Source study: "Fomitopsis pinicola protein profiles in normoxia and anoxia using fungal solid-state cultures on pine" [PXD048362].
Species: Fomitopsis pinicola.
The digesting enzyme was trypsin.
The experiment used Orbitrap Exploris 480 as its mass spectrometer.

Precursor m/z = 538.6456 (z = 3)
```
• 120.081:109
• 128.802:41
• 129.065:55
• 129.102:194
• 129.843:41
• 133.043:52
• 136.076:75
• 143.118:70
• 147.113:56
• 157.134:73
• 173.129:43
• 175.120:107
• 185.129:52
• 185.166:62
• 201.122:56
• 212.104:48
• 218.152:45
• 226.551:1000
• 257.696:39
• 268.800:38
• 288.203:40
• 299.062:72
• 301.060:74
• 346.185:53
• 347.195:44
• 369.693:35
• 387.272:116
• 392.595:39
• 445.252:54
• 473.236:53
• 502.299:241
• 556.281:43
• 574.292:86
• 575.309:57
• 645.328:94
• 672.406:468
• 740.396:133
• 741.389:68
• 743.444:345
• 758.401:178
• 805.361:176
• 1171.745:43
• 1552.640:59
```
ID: LATKDAGTIAGLDVLR
ID confidence: 99%
Monoisotopic mass: 1612.9148 Da | Share of listed intensity explained: 36% | Backbone bonds with an ion: 8 of 15 | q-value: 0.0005 | Measured neutral mass: 1612.915 Da | Residues the ladder does not order: L1-A2, T3-T8, G11-L12
Assigned peaks: a2 at 157.13; y1 at 175.12; b2 at 185.13; y2 at 288.20; y3 at 387.27; y4 at 502.30; y6 at 672.41; b8-H2O at 740.40; y7 at 743.44; b8 at 758.40
Probable co-eluting peptide: IKFPNIVC[Carbamidomethyl]AEVGNR, charge 3, m/z 539.62; its peaks: y3 at 346.19; y4 at 445.25; y5 at 574.29; y6 at 645.33; y7 at 805.36